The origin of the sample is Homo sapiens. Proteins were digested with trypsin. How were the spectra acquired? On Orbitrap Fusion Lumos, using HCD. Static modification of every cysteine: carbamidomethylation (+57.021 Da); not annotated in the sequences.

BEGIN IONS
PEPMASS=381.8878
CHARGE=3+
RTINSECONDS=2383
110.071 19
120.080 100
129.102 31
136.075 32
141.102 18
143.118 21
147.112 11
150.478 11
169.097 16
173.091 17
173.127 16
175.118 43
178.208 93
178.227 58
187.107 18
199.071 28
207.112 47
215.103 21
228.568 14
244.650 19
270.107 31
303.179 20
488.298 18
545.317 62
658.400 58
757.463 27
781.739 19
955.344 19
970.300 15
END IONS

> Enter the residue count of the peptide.
Number of residues: 9.

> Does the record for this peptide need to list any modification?
Yes, it carries a diglycine remnant of ubiquitin on K7.

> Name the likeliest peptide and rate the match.
VDTAVIK[GG]QR
Confidence: 0.99

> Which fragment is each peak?
m/z 175.12: y1
m/z 303.18: y2
m/z 545.32: y3
m/z 658.40: y4
m/z 757.46: y5
m/z 215.10: b2
m/z 187.11: a2

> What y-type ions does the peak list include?
y1, y2, y3, y4 and y5.